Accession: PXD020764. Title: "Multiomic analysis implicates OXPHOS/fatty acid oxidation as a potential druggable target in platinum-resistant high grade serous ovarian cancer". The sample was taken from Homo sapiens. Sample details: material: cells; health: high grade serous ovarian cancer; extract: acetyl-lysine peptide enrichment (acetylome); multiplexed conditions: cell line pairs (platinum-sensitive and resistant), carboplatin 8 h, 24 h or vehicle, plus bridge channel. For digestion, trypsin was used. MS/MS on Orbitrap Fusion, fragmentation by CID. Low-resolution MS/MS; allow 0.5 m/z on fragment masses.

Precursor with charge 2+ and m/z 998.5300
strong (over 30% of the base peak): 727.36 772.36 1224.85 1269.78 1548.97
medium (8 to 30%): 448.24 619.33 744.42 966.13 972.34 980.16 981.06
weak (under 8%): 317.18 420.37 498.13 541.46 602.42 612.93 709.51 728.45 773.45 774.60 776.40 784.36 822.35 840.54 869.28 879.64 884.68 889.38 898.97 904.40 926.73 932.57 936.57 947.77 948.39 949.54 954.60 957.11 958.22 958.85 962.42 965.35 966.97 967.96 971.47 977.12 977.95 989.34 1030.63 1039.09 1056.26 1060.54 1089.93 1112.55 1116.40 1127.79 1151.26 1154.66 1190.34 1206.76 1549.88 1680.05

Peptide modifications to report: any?
Yes, the peptide bears a TMT 6/10/11-plex tag on the N-terminus and acetylation on K5.

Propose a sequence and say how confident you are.
(+229.16)-SMPGK(+42.01)PPGMDPIASALR
Probability: 0.99

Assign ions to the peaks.
317.18: b(1); 420.37: a(2); 448.24: b(2); 602.42: b(4); 612.93: y(12)²⁺; 709.51: y(7)-H2O; 727.36: y(7); 728.45: y(7) isotope; 744.42: a(5); 772.36: b(5); 773.45: b(5) isotope; 840.54: y(16)²⁺; 949.54: b(7)-NH3; 1030.63: y(10); 1127.79: y(11); 1154.66: b(9); 1206.76: y(12)-H2O; 1224.85: y(12); 1269.78: b(10); 1548.97: y(15); 1549.88: y(15) isotope; 1680.05: y(16)

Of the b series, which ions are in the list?
b1, b2, b4, b5, b9 and b10.

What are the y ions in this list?
y7, y10, y11, y12, y15 and y16.